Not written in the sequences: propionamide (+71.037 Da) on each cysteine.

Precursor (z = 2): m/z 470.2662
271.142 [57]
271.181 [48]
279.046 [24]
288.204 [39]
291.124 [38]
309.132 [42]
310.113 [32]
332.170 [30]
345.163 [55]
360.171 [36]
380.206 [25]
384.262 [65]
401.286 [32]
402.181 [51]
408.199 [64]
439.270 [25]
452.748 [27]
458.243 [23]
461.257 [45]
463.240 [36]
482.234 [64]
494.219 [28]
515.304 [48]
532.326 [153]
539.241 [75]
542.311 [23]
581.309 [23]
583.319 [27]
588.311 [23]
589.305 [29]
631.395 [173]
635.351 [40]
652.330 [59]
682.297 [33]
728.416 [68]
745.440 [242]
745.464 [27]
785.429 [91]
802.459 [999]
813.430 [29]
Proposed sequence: HGNVMLLR
Est. probability: 0.99
Mods: none
Elemental formula: C40H70N14O10S
Mass error: +6.2 ppm
Bonds covered: 6 of 7
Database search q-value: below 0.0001
Organism: Homo sapiens
Observed mass: 938.518 Da
Stretches of unproven order: L7-R8
Assigned peaks:
288.204 → y_2
401.286 → y_3
532.326 → y_4
631.395 → y_5
745.440 → y_6
802.459 → y_7
309.132 → b_3
408.199 → b_4
539.241 → b_5
652.330 → b_6
271.181 → y_2-NH3
384.262 → y_3-NH3
515.304 → y_4-NH3
728.416 → y_6-NH3
785.429 → y_7-NH3
291.124 → b_3-H2O
380.206 → a_4
461.257 → precursor-H2O++
271.142 → internal GNV
402.181 → internal GNVM
458.243 → internal NVML

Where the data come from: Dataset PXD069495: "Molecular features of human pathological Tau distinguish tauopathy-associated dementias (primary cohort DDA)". Derived from Homo sapiens. The sample: material: cerebral cortex; clinical group: Alzheimer disease; extract: sarkosyl-insoluble fraction. Enzymatic digestion was performed using trypsin. Note that the instrument was timsTOF Pro.